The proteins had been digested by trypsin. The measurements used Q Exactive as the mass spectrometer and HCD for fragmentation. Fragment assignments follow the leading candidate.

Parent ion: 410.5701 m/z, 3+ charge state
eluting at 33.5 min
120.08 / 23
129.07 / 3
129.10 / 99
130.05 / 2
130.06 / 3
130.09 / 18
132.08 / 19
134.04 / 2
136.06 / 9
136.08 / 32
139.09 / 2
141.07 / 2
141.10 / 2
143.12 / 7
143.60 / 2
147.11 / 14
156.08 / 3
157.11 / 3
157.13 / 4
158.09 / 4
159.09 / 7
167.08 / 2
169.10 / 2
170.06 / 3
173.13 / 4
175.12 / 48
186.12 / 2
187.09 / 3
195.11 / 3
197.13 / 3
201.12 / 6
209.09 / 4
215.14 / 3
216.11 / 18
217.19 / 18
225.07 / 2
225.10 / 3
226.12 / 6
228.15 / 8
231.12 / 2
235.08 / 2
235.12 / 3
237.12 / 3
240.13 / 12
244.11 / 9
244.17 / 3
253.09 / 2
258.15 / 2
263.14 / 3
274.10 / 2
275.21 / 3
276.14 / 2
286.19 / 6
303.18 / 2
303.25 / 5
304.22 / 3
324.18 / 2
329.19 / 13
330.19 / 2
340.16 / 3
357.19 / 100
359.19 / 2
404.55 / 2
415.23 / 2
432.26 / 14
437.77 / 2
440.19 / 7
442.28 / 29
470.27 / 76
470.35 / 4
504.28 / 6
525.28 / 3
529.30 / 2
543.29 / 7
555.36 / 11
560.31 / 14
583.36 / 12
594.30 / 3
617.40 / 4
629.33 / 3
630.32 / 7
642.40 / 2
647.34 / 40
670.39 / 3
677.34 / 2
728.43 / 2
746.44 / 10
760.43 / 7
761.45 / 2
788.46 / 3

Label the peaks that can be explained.
* 175.12 = y_1
* 432.26 = y_3
* 560.31 = y_4
* 647.34 = y_5
* 324.18 = y_5++
* 760.43 = y_6
* 228.15 = b_2
* 357.19 = b_3
* 470.27 = b_4
* 583.36 = b_5
* 670.39 = b_6
* 157.11 = y_1-H2O
* 158.09 = y_1-NH3
* 286.19 = y_2-NH3
* 143.60 = y_2-NH3++
* 415.23 = y_3-NH3
* 543.29 = y_4-NH3
* 629.33 = y_5-H2O
* 630.32 = y_5-NH3
* 340.16 = b_3-NH3
* 329.19 = a_3
* 442.28 = a_4
* 555.36 = a_5
* 173.13 = internal LS-CO
* 201.12 = internal LS
* 240.13 = internal EK-H2O
* 258.15 = internal EK

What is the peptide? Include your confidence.
RAEILSQEKR
Posterior probability: 0.99

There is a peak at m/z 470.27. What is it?
m/z 470.27: b_4, the first 4 residues (RAEI), charge 1+.

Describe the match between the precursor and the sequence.
The calculated m/z is 410.5702, so the error is -0.3 ppm.